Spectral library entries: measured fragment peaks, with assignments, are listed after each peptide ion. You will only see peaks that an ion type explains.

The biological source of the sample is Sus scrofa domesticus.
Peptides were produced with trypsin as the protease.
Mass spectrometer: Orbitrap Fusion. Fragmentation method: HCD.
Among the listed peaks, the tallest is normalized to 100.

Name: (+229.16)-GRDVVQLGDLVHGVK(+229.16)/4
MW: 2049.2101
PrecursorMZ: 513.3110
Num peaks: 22
110.07 64 Imm-H
195.09 5 int HG
230.17 40 cleaved tag
279.66 8 b3^2
335.22 20 y4^2
376.28 47 y1
442.76 16 b6^2
475.34 18 y2
499.30 4 b7^2
527.81 4 b8^2
528.32 4 b8^2+i
532.37 44 y3
541.29 5 b3-NH3
558.32 6 b3
576.81 4 b9-NH3^2
585.33 100 b9^2
640.36 3 b4-NH3
641.87 16 b10^2
642.37 17 b10^2+i
669.42 10 y4
739.42 4 b5-NH3
1169.65 8 b9
Posterior probability: 99%

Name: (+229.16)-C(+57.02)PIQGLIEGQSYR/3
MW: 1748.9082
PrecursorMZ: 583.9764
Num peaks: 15
136.08 39 Imm-Y
175.12 27 y1
230.17 96 cleaved tag
390.20 100 b1
487.25 12 b2
572.34 20 a3
600.34 42 b3
610.29 59 y5
728.39 22 b4
739.34 63 y6
785.42 89 b5
852.42 40 y7
870.51 16 a6
898.50 32 b6
1022.52 20 y9
Posterior probability: 99%

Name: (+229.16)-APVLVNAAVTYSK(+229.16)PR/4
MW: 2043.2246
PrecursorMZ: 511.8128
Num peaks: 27
158.09 17 y1-NH3
175.12 28 y1
186.09 16 int NA
214.12 8 int VN
230.17 58 cleaved tag
255.14 18 y2-NH3
257.12 10 int NAA
272.17 76 y2
273.21 9 a1
301.21 47 b1
398.26 14 b2
469.33 25 a3
490.79 27 y6^2
497.33 95 b3
540.32 26 y7^2
575.84 33 y8^2
582.42 17 a4
610.41 100 b4
611.36 18 y9^2
659.87 7 y10-NH3^2
668.38 22 y10^2
709.40 7 y11-NH3^2
709.48 12 b5
716.45 7 y4
879.52 11 y5
980.57 26 y6
1079.64 8 y7
Posterior probability: 99%